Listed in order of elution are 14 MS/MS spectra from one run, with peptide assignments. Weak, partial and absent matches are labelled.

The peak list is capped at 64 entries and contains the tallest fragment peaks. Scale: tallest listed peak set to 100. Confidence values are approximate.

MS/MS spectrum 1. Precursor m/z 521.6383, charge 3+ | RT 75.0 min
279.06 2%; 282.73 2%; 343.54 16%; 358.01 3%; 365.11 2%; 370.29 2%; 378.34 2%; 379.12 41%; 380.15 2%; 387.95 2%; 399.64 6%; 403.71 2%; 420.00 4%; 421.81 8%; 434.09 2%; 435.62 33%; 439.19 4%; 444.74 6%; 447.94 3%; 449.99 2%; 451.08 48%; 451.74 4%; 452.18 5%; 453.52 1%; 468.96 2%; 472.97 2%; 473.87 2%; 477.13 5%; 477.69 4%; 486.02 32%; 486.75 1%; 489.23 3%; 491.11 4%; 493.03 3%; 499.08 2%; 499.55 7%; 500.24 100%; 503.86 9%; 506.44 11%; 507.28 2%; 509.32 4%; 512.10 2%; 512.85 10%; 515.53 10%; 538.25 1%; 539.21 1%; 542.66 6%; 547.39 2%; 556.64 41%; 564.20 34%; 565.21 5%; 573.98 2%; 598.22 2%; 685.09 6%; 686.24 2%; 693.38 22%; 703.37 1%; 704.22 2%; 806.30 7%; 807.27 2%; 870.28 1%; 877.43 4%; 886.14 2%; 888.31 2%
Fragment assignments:
y1 +K[TMTpro]	451.08
y2 +I	564.20
y3 +E	693.38
y4 +L	806.30
y5 +A	877.43
y5^2	439.19
y6^2 +E	503.86
b1 +[TMTpro]-N[Deamidated]	420.00
b3^2 +HE	343.54
b4^2 +A	379.12
b5^2 +L	435.62
b6^2 +E	500.24
b7^2 +I	556.64
y1-17	434.09
parent-18^3	515.53
y2 isotope	565.21
y4 isotope	807.27
Ranking:
1) [TMTpro]-N[Deamidated]HEALEIK[TMTpro] - very high, 98%

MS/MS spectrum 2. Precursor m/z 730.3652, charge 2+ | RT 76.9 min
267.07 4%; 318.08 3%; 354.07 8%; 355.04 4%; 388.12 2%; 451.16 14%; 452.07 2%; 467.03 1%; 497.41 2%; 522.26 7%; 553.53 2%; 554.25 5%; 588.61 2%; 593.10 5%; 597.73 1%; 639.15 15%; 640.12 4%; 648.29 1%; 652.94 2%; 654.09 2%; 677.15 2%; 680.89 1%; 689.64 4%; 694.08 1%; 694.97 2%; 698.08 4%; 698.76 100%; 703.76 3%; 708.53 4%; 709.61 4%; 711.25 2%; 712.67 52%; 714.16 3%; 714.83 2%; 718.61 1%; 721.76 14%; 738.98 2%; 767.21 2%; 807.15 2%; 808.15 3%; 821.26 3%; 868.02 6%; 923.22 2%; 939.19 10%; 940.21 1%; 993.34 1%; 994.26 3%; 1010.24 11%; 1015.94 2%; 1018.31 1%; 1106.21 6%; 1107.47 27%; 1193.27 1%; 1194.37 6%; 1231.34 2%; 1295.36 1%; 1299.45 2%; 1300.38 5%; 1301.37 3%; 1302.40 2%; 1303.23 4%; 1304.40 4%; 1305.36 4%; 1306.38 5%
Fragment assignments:
y2 +TM[Oxidation]	267.07
y3 +S	354.07
b3 +[TMTpro]-NSS	593.10
Ranking:
1) [TMTpro]-NSSTIDALSTM[Oxidation] - low, 50%

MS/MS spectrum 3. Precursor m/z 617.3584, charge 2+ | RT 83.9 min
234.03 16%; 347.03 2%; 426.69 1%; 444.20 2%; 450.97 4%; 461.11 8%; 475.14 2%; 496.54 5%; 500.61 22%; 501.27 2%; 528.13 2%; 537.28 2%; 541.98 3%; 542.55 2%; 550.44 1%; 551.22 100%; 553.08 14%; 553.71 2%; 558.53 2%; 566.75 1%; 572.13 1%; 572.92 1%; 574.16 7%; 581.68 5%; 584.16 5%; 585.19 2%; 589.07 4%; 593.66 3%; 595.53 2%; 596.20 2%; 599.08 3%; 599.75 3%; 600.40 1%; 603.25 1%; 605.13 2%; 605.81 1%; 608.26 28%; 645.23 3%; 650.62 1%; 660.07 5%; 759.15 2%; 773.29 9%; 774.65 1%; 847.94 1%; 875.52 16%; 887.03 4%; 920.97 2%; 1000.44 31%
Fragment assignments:
y2 +TN	234.03
y3 +L	347.03
y4 +N	461.11
y5 +Q	589.07
y6 +A	660.07
y7 +V	759.15
b2 +[TMTpro]-GI	475.14
b3 +V	574.16
b4 +A	645.23
b5 +Q	773.29
b7 +NL	1000.44
parent-18^2	608.26
Ranking:
1) [TMTpro]-GIVAQNLTN - very high, 99%

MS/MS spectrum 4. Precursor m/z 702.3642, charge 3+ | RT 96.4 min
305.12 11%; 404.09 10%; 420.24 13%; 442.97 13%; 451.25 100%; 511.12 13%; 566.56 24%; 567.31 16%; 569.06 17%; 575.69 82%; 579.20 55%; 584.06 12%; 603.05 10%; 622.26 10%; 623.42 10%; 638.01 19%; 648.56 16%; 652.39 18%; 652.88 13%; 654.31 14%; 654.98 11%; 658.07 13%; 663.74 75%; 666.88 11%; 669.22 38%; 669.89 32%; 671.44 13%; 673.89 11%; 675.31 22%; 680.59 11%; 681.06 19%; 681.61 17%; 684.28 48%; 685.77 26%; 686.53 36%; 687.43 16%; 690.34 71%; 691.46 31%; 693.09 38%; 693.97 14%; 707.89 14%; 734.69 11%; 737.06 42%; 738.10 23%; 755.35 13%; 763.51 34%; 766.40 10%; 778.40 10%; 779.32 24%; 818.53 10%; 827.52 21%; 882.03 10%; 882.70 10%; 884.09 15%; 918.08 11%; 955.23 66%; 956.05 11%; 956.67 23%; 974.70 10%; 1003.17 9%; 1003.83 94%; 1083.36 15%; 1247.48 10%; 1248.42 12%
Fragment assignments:
y1 +K[TMTpro]	451.25
y2 +Q	579.20
y4 +AE	779.32
y7^2 +QNE	575.69
y9^2 +VW[Dioxidation]	734.69
b1 +[TMTpro]-D	420.24
b3 +FA	638.01
b4 +V	737.06
b5 +W[Dioxidation]	955.23
b6 +Q	1083.36
b8^2 +NE	663.74
b10^2 +AE	763.51
b9-18^2	690.34
b4 isotope	738.10
b5 isotope	956.05
Ranking:
1) [TMTpro]-DFAVW[Dioxidation]QNEAEQK[TMTpro] - high, 90%

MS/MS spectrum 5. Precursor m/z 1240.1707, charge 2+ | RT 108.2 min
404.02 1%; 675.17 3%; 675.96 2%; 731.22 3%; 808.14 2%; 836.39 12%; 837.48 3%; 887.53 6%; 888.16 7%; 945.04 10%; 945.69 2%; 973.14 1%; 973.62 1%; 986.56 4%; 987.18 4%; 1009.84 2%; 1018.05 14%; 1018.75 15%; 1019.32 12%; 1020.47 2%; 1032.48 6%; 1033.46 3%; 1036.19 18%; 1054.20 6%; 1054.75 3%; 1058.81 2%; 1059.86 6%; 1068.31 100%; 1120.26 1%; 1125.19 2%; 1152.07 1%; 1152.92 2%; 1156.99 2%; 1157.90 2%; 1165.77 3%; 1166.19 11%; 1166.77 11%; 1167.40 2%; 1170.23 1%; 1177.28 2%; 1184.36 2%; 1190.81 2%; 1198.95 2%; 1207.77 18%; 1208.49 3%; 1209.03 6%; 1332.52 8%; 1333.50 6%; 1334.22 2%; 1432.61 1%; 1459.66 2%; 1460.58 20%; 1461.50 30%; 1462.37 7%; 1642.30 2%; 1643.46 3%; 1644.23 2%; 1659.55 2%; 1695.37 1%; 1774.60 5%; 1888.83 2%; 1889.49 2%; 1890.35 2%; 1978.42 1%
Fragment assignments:
y9	1018.05
b2 +[TMTpro]-VK[TMTpro]	836.39
b4 +PV	1032.48
b7 +SNV	1332.52
b8 +Q	1460.58
b11^2 +PTD	887.53
b12 +D	1888.83
b12^2	945.04
b13^2 +M[Oxidation]	1018.75
b14^2 +V	1068.31
b16^2 +PV	1166.19
b2 isotope	837.48
b4 isotope	1033.46
b7 isotope	1333.50
Ranking:
1) [TMTpro]-VK[TMTpro]PVSNVQPTDDM[Oxidation]VPVE picked at isotope +1 - high, 90%

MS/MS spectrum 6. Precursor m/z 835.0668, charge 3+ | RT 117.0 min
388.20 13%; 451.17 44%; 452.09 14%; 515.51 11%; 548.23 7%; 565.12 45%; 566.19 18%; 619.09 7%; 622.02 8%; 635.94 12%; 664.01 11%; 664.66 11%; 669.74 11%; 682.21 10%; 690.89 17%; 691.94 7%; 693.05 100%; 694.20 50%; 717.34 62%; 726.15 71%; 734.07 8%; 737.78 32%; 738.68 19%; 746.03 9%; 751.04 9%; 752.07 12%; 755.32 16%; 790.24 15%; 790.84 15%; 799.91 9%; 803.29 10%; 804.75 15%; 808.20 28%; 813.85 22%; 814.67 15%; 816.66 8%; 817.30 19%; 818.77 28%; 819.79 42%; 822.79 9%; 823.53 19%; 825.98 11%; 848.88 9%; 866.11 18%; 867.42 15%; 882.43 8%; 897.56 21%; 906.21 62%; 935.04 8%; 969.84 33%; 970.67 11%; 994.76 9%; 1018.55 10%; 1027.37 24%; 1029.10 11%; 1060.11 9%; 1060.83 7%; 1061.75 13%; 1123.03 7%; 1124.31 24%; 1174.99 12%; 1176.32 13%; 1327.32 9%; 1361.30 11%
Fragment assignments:
y1 +K[TMTpro]	451.17
y2 +N	565.12
y4 +DA	751.04
y5 +D	866.11
y6 +Y	1029.10
y7 +F	1176.32
y9^2 +GM[Oxidation]	690.89
y10^2 +E	755.32
y13^2 +PGF	906.21
b3 +[TMTpro]-TSE	622.02
b4 +A	693.05
b5 +P	790.24
b10	1327.32
b10^2	664.01
b11^2 +F	737.78
b15^2	969.84
y2-17	548.23
y3-17	619.09
b12^2 or y11-18^2	819.79
y1 isotope	452.09
y2 isotope	566.19
b4 isotope	694.20
Ranking:
1) [TMTpro]-TSEAPGFEGM[Oxidation]FYDDANK[TMTpro] - very high, 99%

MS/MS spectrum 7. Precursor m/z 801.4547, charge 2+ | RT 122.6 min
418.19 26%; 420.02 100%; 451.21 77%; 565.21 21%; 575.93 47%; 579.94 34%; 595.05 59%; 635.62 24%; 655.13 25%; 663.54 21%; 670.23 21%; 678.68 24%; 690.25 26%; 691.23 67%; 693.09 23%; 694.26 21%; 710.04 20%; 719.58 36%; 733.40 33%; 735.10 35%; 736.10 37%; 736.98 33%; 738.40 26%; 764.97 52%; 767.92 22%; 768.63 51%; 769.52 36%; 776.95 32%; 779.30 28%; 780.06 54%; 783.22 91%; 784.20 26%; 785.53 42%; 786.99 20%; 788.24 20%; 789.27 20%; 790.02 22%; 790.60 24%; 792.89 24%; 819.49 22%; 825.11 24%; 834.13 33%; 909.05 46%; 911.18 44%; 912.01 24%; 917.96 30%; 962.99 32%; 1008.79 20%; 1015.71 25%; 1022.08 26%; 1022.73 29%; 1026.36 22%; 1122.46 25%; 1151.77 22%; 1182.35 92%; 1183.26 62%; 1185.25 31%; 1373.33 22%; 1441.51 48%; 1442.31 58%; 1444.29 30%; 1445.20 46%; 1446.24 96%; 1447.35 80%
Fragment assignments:
y1 +K[TMTpro]	451.21
y2 +E	579.94
y3 +I	693.09
y5 +FA	911.18
y6 +D	1026.36
y8 +GV	1182.35
b1 +[TMTpro]-N[Deamidated]	420.02
b3 +GV	575.93
b4 +D	691.23
b6 +FA	909.05
b7 +I	1022.08
y5 isotope	912.01
y8 isotope	1183.26
Ranking:
1) [TMTpro]-N[Deamidated]GVDFAIEK[TMTpro] - very high, 98%

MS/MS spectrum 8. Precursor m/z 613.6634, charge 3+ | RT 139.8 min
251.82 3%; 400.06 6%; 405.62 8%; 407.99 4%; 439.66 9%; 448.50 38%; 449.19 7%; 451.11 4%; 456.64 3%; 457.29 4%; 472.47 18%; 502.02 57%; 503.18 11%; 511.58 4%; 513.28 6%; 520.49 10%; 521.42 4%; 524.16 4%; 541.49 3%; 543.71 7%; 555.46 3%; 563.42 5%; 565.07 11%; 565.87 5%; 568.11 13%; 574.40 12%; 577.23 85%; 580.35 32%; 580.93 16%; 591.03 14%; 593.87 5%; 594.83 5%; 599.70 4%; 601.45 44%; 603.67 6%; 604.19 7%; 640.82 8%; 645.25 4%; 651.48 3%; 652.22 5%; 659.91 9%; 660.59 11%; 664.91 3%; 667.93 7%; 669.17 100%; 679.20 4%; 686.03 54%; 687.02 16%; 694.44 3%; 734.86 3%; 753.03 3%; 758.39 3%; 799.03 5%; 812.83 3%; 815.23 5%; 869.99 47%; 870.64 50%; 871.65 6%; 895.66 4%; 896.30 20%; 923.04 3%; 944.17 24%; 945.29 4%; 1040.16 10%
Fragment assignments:
y4	502.02
y6 +AI	686.03
y7^2 +I	400.06
y10^2 +N[Deamidated]GD	543.71
b2 +[TMTpro]-FI	565.07
b3 +S	652.22
b7	1040.16
b7^2	520.49
b8^2 +I	577.23
b10^2 +AI	669.17
y8-18	896.30
y8-18^2	448.50
b8-18^2	568.11
b10-18^2 or b10-17^2	660.59
y4 isotope	503.18
b2 isotope	565.87
y6 isotope	687.02
Ranking:
1) [TMTpro]-FISTN[Deamidated]GDIAIPTER - high, 90%

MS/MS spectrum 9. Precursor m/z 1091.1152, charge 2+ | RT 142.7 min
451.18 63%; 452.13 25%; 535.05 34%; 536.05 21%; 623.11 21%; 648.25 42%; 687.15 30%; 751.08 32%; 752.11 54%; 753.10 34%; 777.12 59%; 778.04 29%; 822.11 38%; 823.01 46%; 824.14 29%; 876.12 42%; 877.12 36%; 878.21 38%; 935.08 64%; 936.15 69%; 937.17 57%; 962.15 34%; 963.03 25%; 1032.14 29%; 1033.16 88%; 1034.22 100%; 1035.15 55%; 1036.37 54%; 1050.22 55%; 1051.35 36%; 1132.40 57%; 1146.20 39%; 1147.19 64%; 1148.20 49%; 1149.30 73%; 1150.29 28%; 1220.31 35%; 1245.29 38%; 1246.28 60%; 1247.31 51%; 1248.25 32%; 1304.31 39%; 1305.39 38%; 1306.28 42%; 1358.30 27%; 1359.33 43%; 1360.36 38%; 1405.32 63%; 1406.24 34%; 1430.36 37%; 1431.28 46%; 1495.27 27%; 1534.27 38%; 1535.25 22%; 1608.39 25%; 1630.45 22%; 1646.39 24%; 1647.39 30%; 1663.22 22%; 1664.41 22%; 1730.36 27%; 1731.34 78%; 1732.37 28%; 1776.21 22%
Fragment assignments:
y1 +K[TMTpro]	451.18
y3 +GD	623.11
y5 +GA	751.08
y6 +A	822.11
y7 +L	935.08
y8 +V	1034.22
y10 +VI	1246.28
b2 +[TMTpro]-DD	535.05
b7	1033.16
b8 +I	1146.20
b9 +V	1245.29
b10 +L	1358.30
y1 isotope	452.13
y8 isotope	1035.15
y10 isotope	1247.31
Ranking:
1) [TMTpro]-DDQN[Deamidated]VGVIVLAGAGDK[TMTpro] picked at isotope +1 - moderate, 65%
2) [TMTpro]-DDQ[Deamidated]NVGVIVLAGAGDK[TMTpro] picked at isotope +1 - very low, 15%
3) [TMTpro]-DDQNVGVIVLAGAGDK[TMTpro] picked at isotope +2 - very low, 10%
The extra dalton could be deamidation or an isotope peak.

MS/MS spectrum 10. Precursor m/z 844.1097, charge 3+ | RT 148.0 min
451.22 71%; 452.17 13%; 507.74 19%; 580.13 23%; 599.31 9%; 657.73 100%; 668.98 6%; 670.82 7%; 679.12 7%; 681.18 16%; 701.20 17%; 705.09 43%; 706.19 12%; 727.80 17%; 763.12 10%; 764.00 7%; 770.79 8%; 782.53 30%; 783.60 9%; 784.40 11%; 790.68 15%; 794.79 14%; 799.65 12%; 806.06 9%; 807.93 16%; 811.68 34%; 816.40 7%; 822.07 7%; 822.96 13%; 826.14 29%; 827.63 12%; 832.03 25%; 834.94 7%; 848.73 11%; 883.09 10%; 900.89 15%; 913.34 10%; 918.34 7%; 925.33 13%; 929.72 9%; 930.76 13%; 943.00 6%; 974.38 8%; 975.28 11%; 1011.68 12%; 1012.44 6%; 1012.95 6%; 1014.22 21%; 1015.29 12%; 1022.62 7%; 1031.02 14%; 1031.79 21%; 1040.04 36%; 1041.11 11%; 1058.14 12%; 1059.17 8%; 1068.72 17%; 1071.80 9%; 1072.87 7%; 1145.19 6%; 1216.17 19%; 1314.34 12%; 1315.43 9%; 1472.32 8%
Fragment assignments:
y1 +K[TMTpro]	451.22
y2 +E	580.13
y3 +T	681.18
y6 +DVM[Dioxidation]	1058.14
y8 +SA	1216.17
y14^2	913.34
b4	705.09
b7 +PVI	1014.22
b10 +SNV	1314.34
b10^2	657.73
b11^2 +S	701.20
b17^2	1040.04
y4-18	826.14
b9-18^2	599.31
b12-18^2	727.80
b14-18^2	834.94
b15^2 or y5-18	925.33
y1 isotope	452.17
b4 isotope	706.19
b7 isotope	1015.29
y6 isotope	1059.17
Ranking:
1) [TMTpro]-DADVPVISNVSADVM[Dioxidation]TEK[TMTpro] - low, 40%

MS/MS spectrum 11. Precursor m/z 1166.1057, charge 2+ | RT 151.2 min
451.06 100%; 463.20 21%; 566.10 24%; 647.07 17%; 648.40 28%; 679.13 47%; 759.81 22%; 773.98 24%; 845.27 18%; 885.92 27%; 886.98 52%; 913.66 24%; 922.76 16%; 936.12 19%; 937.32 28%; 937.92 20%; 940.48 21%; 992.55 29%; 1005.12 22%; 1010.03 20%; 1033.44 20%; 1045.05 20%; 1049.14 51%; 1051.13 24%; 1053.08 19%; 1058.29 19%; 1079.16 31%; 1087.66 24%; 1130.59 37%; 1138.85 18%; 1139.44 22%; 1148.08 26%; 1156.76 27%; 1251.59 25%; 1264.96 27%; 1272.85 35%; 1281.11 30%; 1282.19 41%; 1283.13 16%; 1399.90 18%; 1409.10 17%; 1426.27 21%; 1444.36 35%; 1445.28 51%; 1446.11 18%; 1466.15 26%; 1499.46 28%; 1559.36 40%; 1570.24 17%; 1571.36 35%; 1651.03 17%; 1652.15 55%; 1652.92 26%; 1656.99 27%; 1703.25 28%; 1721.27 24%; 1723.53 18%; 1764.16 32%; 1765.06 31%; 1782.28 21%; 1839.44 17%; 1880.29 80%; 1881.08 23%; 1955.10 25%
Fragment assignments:
y1 +K[TMTpro]	451.06
y2 +D	566.10
y3 +I	679.13
y5 +EE	937.32
y9	1444.36
y13	1955.10
b2 +[TMTpro]-AS	463.20
parent-18^2	1156.76
Ranking:
1) [TMTpro]-ASFYLYNTEEEIDK[TMTpro] picked at isotope +1 - very high, 99%

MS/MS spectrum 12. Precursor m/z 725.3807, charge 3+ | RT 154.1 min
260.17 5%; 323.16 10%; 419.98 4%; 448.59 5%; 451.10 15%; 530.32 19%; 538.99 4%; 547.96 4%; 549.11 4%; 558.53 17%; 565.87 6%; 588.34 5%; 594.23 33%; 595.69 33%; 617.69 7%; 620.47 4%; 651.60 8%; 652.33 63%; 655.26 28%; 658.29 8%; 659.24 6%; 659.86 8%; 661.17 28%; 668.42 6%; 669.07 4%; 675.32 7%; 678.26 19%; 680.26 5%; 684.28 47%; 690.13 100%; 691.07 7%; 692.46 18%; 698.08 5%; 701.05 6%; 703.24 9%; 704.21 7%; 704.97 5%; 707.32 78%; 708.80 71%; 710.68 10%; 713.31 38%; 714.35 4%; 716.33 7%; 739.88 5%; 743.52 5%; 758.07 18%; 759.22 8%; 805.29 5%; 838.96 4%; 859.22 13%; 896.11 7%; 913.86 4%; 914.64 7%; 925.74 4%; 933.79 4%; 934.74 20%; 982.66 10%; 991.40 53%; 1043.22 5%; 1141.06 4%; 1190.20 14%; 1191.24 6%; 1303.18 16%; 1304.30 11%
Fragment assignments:
y5	547.96
y6 +L	661.17
y7 +P	758.07
y8 +T	859.22
b8^2	594.23
b9^2 +Q	658.29
b10^2 +T	708.80
b14^2	934.74
b15^2 +L	991.40
b15-18^2	982.66
y7 isotope	759.22
Ranking:
1) [TMTpro]-VTVEYYGAQTPLNQLSS - high, 90%

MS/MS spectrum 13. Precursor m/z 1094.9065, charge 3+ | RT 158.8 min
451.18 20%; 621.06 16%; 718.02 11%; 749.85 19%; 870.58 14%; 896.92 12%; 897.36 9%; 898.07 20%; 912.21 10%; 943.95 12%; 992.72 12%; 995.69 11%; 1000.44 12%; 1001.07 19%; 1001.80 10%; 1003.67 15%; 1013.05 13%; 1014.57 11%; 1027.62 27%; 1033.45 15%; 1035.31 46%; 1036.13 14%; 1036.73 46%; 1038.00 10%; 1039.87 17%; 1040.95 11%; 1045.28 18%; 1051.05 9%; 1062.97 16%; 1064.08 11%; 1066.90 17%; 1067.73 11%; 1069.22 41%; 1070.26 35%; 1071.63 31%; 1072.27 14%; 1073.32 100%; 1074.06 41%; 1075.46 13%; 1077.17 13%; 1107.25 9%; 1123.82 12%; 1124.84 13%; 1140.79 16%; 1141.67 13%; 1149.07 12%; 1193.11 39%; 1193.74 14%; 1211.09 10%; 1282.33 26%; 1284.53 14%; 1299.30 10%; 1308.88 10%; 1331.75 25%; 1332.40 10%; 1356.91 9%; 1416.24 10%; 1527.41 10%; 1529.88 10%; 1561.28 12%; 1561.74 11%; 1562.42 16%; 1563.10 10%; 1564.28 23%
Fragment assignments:
y1 +K[TMTpro]	451.18
y3 +GL	621.06
y5 +FE	897.36
y7 +GD	1069.22
y10 +AAA	1282.33
y17^2	1045.28
y19^2 +GT	1123.82
y23^2	1331.75
b7	1035.31
b14^2	870.58
b15^2 +M[Oxidation]	943.95
b16^2 +L	1000.44
b18^2 +AA	1071.63
b19^2 +A	1107.25
b25^2	1416.24
b21^2 or b9	1193.11
b7 isotope	1036.13
y7 isotope	1070.26
Ranking:
1) [TMTpro]-NSIEATDGTPAHLQM[Oxidation]LAAAGDFEGLK[TMTpro] picked at isotope +1 - very high, 99%

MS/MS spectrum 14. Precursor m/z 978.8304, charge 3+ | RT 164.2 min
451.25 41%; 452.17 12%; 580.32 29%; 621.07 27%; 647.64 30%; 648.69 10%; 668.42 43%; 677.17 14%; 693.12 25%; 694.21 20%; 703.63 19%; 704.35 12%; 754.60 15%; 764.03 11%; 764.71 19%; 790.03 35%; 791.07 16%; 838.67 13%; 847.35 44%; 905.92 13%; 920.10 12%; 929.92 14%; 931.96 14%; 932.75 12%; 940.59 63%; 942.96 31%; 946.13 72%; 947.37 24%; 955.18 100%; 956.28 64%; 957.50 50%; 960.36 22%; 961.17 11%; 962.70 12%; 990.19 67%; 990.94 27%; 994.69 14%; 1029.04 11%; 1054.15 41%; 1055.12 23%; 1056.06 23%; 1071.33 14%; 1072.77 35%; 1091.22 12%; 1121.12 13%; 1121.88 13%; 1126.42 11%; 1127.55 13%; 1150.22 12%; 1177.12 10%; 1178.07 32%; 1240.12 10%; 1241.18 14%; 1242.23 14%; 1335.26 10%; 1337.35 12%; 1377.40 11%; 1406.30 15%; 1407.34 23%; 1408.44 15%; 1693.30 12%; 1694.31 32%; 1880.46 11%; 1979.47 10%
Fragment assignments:
y1 +K[TMTpro]	451.25
y2 +E	580.32
y3 +I	693.12
y5 +N[Deamidated]M[Oxidation]	955.18
y6 +V	1054.15
y10^2	764.71
y15^2	994.69
y17^2 +GV	1072.77
b3 +[TMTpro]-NEE	677.17
b4 +I	790.03
b6 +GV	946.13
b8 +GF	1150.22
b10 +NA	1335.26
b10^2	668.42
b11 +A	1406.30
b11^2	703.63
b12^2 +T	754.60
b15^2 +GEW	940.59
b16^2 +V	990.19
b18^2 +N[Deamidated]M[Oxidation]	1121.12
b19^2 +I	1177.12
b20^2 +E	1242.23
b14^2 or b5	847.35
y1 isotope	452.17
b4 isotope	791.07
y5 isotope	956.28
y6 isotope	1055.12
Ranking:
1) [TMTpro]-NEEIGVGFNAATGEWVN[Deamidated]M[Oxidation]IEK[TMTpro] picked at isotope +1 - high, 90%

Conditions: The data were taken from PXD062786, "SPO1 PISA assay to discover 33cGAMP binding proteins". Biological source: Bacillus phage SPO1. Digest: trypsin. Acquisition: CID on Orbitrap Eclipse. Fragment masses are of low resolution, good to about 0.5 m/z.